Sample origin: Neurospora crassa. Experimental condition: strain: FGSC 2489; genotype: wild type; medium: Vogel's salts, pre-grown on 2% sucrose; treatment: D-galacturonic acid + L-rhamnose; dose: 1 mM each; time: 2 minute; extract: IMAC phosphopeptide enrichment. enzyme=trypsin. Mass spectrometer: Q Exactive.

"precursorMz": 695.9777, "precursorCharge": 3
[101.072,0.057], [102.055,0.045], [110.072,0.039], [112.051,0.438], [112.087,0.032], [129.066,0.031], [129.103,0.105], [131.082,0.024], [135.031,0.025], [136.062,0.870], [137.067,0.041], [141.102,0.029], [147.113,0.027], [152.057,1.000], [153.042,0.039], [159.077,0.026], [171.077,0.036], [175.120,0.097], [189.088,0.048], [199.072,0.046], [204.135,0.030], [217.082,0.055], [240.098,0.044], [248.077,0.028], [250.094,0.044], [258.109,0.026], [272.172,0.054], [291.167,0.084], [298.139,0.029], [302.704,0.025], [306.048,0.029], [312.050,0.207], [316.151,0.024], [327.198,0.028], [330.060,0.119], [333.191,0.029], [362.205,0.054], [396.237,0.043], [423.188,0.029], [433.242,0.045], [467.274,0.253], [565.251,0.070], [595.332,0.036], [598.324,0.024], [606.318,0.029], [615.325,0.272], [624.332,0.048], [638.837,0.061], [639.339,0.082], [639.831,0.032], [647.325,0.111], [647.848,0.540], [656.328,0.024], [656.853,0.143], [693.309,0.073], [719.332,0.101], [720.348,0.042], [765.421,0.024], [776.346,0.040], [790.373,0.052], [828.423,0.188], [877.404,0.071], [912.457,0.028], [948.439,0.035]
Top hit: RGS[+79.9663]LAQTSEQASAGNDAASGK
How sure: confident, 99%
Modified residues: phosphorylation on S3; Molecular formula: C78H133N28O37P; Error: -0.5 ppm; Explained intensity: 20%; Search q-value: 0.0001; From protein: Uncharacterized protein (NCU04199, Q1K7D5); Residues: 281-301; Taxon: Neurospora crassa; Observed mass: 2084.911 Da; Stretches of unproven order: R1-A5, T7-Q10, G14-D16
Matched peaks: 101.072 is imm. Q, 102.055 is imm. E, 112.087 is imm. R-NH3, 129.103 is y1-H2O, 147.113 is y1, 204.135 is y2, 291.167 is y3, 362.205 is y4, 396.237 is b4-H3PO4, 433.242 is y5, 467.274 is b5-H3PO4, 565.251 is b5, 595.332 is b6-H3PO4, 693.309 is b6, 719.332 is y8, 776.346 is b7-H2O, 790.373 is y9, 877.404 is y10, 912.457 is b9-H3PO4, 948.439 is y11